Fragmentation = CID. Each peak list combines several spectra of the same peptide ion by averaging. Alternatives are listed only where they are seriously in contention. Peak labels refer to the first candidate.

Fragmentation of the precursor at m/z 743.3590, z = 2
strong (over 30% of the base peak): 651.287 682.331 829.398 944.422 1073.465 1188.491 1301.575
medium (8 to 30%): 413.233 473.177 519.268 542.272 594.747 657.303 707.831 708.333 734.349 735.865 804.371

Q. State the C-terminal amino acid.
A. That is lysine (K).

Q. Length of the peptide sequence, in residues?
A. It has 12 residues.

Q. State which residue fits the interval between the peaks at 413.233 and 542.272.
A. The two peaks differ by 129.039; this matches glutamate (E), residue mass 129.043.

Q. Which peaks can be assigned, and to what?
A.
* 413.233 = b4
* 473.177 = int(LDED)
* 519.268 = y4
* 542.272 = b5
* 594.747 = y9²⁺
* 651.287 = y10²⁺
* 657.303 = b6
* 682.331 = y5
* 707.831 = y11²⁺
* 708.333 = y11²⁺ isotope
* 734.349 = parent-H2O²⁺
* 804.371 = b7
* 829.398 = y6
* 944.422 = y7
* 1073.465 = y8
* 1188.491 = y9
* 1301.575 = y10

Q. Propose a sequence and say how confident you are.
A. ALLDEDFYEDKK - 99%

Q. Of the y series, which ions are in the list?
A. y4, y5, y6, y7, y8, y9, y10 and y11.

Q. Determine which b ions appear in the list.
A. b4, b5, b6 and b7.

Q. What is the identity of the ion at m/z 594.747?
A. Peak at m/z 594.747, assigned y9²⁺: the last 9 residues (DEDFYEDKK), charge 2+.